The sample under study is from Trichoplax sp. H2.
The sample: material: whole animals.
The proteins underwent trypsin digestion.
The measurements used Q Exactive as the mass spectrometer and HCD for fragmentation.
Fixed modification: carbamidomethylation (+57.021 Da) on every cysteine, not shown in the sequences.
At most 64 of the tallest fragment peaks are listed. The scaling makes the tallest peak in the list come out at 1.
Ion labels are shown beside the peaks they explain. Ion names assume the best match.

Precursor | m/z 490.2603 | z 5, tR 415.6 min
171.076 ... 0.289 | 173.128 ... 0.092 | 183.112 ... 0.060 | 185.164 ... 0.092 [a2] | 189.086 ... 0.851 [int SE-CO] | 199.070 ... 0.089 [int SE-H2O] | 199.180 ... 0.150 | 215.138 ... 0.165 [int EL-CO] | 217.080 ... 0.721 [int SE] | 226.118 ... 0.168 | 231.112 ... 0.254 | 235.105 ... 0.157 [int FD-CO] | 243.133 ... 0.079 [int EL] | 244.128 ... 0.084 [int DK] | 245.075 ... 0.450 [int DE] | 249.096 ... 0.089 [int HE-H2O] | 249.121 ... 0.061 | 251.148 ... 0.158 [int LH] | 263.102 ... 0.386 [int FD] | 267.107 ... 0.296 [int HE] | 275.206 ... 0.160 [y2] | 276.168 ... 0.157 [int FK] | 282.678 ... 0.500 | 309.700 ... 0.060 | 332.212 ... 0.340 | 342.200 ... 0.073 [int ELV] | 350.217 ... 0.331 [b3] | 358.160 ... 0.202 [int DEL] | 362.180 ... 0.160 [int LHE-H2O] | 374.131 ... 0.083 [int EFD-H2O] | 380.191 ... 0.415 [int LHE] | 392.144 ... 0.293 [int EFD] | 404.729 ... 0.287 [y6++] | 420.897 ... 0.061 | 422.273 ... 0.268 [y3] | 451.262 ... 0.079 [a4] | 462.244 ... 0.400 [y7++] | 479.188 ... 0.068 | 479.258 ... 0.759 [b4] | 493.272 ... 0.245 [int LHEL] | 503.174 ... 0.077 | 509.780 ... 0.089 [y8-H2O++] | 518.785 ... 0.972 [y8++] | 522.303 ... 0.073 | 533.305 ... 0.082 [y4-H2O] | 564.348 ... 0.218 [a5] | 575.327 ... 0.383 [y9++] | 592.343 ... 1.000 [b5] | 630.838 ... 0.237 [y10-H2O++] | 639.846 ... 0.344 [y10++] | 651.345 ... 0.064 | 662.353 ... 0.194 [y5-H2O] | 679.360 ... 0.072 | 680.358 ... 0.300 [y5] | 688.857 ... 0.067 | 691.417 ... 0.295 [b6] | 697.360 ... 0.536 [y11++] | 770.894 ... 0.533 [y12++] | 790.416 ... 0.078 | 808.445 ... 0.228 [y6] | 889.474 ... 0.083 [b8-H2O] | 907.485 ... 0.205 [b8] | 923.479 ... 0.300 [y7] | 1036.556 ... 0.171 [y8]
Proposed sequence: VLHELVSEFDELLDKEEFKK (confidence 0.99)
Modified residues: none | Molecular formula: C112H175N25O36 | Calculated mass: 2446.2632 Da | Precursor mass error: +0.8 ppm | Intensity explained: 84% | Bonds covered: 14 of 19 | From protein: adenylate cyclase (TRIADDRAFT_31746, B3S9N0) | Location: 960-979 | Neutral mass: 2446.265 Da | Order not shown by the fragments: V1-H3, S7-E8